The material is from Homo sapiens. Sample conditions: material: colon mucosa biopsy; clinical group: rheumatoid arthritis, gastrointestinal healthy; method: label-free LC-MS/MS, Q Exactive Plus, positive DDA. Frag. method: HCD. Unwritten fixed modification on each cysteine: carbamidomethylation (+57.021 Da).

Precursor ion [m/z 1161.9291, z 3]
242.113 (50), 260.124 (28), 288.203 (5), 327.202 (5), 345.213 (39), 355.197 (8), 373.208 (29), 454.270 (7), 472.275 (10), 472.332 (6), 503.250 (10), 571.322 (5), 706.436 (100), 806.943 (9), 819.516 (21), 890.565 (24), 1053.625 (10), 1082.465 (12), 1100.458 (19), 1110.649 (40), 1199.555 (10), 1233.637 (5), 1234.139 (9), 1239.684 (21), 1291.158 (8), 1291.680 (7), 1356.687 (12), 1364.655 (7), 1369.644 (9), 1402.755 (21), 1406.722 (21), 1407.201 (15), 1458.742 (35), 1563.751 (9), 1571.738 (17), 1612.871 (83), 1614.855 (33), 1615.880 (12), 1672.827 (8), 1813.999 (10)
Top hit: SGRTTGIVMDSGDGVTHTVPIYEGYALPHAILR
Posterior probability: 90%
Close rivals: n/a
Chemical formula: C153H243N43O48S; Monoisotopic mass: 3482.7616 Da; Matched intensity: 67%; Measured neutral mass: 3482.765 Da
Ions assigned: 242.113 -> internal TTG-H2O, 260.124 -> internal TTG, 288.203 -> y2, 345.213 -> y6-NH3²⁺, 373.208 -> internal TTGI, 472.332 -> y4, 503.250 -> b5, 706.436 -> y6, 806.943 -> y14²⁺, 819.516 -> y7, 890.565 -> y8, 1053.625 -> y9, 1110.649 -> y10, 1233.637 -> y23²⁺, 1234.139 -> y23²⁺ 13C, 1239.684 -> y11, 1291.158 -> y24²⁺, 1356.687 -> y25²⁺, 1402.755 -> y12, 1612.871 -> y14